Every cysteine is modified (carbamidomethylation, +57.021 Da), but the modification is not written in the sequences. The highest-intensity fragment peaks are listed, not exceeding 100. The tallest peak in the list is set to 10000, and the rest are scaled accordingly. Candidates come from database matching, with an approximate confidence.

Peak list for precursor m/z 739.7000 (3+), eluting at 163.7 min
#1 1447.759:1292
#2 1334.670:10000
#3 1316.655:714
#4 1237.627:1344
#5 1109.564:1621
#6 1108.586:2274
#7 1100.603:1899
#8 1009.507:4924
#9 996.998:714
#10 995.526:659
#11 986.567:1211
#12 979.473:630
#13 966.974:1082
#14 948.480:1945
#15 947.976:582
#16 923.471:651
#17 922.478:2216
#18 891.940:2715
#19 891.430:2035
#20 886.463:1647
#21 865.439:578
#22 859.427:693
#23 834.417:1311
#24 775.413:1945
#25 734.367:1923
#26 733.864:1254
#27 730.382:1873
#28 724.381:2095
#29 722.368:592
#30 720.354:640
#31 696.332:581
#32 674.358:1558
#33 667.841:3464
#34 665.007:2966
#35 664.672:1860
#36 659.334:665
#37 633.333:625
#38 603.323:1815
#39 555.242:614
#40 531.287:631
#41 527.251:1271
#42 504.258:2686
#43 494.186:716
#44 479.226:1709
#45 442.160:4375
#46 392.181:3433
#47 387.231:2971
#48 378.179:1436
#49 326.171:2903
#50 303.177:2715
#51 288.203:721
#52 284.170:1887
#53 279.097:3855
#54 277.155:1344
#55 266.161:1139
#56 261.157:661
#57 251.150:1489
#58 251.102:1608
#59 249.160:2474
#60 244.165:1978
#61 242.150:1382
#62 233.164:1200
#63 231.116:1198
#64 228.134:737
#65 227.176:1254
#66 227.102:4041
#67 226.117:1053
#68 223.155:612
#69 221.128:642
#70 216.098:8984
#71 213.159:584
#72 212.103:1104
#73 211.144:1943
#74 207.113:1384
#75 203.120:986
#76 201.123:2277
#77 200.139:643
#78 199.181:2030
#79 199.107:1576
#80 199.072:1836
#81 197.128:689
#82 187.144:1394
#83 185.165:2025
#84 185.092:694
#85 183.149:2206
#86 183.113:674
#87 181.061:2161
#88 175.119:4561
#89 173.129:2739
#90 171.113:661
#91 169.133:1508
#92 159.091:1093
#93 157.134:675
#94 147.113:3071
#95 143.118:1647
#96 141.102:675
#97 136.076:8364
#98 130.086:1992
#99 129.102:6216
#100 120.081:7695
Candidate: SQYDYILPQ(+0.98)VSFTAVGYHK (confidence 99%)
Mods: deamidation on Q9
Elemental formula: C104H149N23O31
Calculated monoisotopic mass: 2216.0790 Da
Bonds covered: 14 of 18
Marked peaks: {"147.113": "y1", "284.170": "y2", "504.258": "y4", "603.323": "y5", "674.358": "y6", "775.413": "y7", "922.478": "y8", "1009.507": "y9", "1108.586": "y10", "1237.627": "y11", "1334.670": "y12", "667.841": "y12^2", "1447.759": "y13", "724.381": "y13^2", "216.098": "b2", "494.186": "b4", "129.102": "y1-H2O", "130.086": "y1-NH3", "266.161": "y2-H2O", "1316.655": "y12-H2O", "659.334": "y12-NH3^2", "199.072": "b2-NH3", "228.134": "AVG internal", "326.171": "PQ(+0.98)V internal", "392.181": "DYI internal", "442.160": "YDY internal", "555.242": "YDYI internal", "120.081": "immonium F", "136.076": "immonium Y"}

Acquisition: organism=Homo sapiens. Experimental condition: run type: fraction series; strain: HEK293; material: cells; dose: 250 µg peptide; fraction: 06. The digesting enzyme was trypsin. The method of fragmentation was HCD.